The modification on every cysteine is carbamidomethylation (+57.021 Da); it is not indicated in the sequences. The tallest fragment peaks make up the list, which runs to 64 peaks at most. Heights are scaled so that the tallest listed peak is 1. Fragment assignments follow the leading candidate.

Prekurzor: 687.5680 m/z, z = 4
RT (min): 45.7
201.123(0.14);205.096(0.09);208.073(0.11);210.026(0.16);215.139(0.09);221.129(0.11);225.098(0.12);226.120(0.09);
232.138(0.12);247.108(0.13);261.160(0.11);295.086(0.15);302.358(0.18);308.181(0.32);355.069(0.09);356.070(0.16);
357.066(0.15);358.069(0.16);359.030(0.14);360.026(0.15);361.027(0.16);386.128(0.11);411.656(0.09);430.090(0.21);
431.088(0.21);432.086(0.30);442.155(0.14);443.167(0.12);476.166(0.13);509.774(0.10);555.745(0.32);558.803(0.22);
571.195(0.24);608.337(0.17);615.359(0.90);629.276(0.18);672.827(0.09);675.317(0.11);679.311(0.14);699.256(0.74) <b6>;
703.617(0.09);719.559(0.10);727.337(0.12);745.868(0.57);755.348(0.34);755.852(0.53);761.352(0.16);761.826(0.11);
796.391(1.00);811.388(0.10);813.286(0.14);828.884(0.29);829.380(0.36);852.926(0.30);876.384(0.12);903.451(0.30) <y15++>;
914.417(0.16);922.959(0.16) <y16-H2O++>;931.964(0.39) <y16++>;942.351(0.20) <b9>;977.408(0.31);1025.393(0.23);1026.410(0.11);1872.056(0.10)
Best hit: DFYGESGEGLDDTLADFWAQLLER (low)

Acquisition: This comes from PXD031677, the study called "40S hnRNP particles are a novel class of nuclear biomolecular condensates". The sample was sourced from Homo sapiens. The protein sample was treated with trypsin for digestion.